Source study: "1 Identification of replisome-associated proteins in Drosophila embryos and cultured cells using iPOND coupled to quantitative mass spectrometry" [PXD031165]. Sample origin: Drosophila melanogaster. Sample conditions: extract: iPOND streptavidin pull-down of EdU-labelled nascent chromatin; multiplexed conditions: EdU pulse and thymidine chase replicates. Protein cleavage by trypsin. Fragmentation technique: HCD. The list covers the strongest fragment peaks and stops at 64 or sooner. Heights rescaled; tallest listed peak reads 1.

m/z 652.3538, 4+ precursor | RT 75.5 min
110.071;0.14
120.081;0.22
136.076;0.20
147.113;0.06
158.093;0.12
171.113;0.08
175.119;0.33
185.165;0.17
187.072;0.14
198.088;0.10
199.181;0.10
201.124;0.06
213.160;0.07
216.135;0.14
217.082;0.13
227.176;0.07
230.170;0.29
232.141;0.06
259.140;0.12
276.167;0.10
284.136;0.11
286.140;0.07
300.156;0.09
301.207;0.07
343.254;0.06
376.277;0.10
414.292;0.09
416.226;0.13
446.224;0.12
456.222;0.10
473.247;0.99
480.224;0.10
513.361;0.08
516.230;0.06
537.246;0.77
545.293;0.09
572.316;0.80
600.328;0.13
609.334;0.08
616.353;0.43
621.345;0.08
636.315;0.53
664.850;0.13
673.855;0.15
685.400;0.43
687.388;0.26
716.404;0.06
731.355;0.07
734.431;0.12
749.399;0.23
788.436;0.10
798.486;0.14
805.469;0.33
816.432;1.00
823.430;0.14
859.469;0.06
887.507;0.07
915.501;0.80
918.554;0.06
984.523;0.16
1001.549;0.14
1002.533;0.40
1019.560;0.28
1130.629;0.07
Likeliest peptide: ALSDAEVSK[TMT6plex]SEIGEVLLVGGM[Oxidation]TR, very likely, 90%
Theoretical neutral mass: 2605.3836 Da
Explained intensity: 46%
Backbone bonds with an ion: 10 of 22
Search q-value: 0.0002
Neutral mass: 2605.386 Da
Residues whose order the peaks leave open: A1-K9, I12-E14, V15-L16, G20-M21
Peak assignments:
- 158.093: y1-NH3
- 175.119: y1
- 230.170: whole tag
- 259.140: y2-NH3
- 276.167: y2
- 286.140: internal GEV
- 300.156: internal AEV
- 416.226: y4-CH4SO
- 473.247: y5-CH4SO
- 480.224: y4
- 537.246: y5
- 572.316: y6-CH4SO
- 600.328: b10-H2O++
- 609.334: b10++
- 636.315: y6
- 664.850: b11-H2O++
- 673.855: b11++
- 685.400: y7-CH4SO
- 749.399: y7
- 798.486: y8-CH4SO
- 823.430: b14++
- 1130.629: b9